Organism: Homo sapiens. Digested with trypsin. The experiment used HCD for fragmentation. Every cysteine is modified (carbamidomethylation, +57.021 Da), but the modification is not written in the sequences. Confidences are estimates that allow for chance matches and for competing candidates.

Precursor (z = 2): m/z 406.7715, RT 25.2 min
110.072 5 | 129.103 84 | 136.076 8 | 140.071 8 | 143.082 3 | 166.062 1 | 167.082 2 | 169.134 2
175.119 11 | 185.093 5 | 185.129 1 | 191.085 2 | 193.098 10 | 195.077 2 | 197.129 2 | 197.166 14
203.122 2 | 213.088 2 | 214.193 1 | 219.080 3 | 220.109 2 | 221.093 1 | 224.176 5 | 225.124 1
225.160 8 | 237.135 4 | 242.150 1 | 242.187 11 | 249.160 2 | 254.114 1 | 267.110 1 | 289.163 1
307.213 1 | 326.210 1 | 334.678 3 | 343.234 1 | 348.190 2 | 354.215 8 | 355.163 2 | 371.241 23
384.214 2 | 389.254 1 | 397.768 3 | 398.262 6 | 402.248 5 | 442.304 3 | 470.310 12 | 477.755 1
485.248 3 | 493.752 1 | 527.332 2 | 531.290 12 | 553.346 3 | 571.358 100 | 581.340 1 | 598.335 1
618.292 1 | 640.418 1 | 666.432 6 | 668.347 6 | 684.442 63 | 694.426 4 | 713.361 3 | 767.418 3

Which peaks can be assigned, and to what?
175.119 y1
371.241 y3
470.310 y4
571.358 y5
684.442 y6
242.187 b2
343.234 b3
442.304 b4
354.215 y3-NH3
553.346 y5-H2O
666.432 y6-H2O
224.176 b2-H2O
225.160 b2-NH3
326.210 b3-NH3
214.193 a2
397.768 precursor-H2O^2+
398.262 precursor-NH3^2+
169.134 int(VP-CO)
197.129 int(VP)

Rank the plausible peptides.
KLTVPVR
Estimated confidence: firm

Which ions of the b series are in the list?
b2, b3 and b4.

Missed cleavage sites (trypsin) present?
1, located after K1.